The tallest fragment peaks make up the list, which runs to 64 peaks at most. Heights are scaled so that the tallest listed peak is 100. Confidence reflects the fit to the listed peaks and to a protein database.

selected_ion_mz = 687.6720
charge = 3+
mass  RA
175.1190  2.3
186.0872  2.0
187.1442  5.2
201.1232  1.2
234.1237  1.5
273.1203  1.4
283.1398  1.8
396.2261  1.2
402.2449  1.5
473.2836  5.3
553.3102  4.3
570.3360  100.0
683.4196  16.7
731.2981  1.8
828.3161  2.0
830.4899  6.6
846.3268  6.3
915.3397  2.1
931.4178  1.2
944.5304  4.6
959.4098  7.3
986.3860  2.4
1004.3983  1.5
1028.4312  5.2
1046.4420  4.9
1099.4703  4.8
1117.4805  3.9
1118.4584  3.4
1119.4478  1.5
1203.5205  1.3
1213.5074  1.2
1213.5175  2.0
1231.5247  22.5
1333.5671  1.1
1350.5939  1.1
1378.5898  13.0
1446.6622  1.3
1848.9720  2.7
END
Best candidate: ISYDHDDLSANFLPANLR (near certain, 99%)
Elemental formula: C91H137N25O30 | Explained intensity: 90% | Cleavages seen: 12 of 17 | Source protein: Type IX secretion system protein PorV domain-containing protein (SAMN05444388_101379, A0A1M5GEL9) | Measured neutral mass: 2059.994 Da | Order taken from the database: I1-S2, Y3-D6, N16-L17
Fragment matches:
- 175.12: y1
- 186.09: int(AN)
- 201.12: b2
- 273.12: int(SAN)
- 283.14: int(PAN)
- 396.23: int(LPAN)
- 402.24: y3
- 473.28: y4
- 553.31: y5-17
- 570.34: y5
- 683.42: y6
- 731.30: b6
- 828.32: b7-18
- 830.49: y7
- 846.33: b7
- 931.42: a8
- 944.53: y8
- 959.41: b8
- 1028.43: b9-18
- 1046.44: b9
- 1099.47: b10-18
- 1117.48: b10
- 1203.52: a11
- 1213.51: b11-18
- 1231.52: b11
- 1350.59: a12
- 1378.59: b12

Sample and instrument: Species of origin: Flavobacterium johnsoniae. enzyme=trypsin. Instrument | Q Exactive Plus. Peaks come from MaxQuant's processed lists, in which most multiply charged fragments are given as 1+.